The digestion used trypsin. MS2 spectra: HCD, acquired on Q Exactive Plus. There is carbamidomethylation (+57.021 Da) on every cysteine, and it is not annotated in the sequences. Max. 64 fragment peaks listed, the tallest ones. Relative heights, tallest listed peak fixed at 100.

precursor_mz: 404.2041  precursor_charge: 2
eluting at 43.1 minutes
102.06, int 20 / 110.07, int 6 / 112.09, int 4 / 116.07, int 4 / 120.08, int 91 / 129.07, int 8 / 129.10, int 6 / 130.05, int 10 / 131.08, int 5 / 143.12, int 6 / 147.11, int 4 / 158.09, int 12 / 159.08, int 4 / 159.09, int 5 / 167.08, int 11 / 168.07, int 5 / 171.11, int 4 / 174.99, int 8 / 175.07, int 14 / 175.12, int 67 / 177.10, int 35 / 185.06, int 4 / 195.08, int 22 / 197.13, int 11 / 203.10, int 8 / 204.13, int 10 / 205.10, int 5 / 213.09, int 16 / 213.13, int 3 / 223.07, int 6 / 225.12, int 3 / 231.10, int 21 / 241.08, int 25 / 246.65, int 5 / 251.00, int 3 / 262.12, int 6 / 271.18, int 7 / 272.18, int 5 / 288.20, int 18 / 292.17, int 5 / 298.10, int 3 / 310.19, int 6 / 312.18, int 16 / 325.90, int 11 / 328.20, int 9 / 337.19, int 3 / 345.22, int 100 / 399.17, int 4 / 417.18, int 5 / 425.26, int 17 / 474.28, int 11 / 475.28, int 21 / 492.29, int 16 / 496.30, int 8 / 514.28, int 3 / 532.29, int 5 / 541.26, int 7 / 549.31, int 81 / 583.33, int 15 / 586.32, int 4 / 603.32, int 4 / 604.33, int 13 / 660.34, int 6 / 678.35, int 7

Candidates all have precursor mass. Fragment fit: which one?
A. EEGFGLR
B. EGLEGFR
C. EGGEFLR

A fits best. b and y ions with a match: 7 for A, 2 for B and 3 for C.

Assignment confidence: 0.99
Fragment ions: y3 (345.22), imm. F (120.08), y5 (549.31), y1 (175.12), int. GF-CO (177.10), b2-H2O (241.08), a2 (231.10), a1 (102.06), y2 (288.20), y4 (492.29), y1-NH3 (158.09), y4-H2O (474.28), y3-NH3 (328.20), y6 (678.35), y2-NH3 (271.18), int. GFG (262.12), y6-H2O (660.34), int. GL-CO (143.12), y4^2 (246.65), int. GF (205.10), y5-NH3 (532.29), imm. R-NH3 (112.09), int. GL (171.11), b3-H2O (298.10)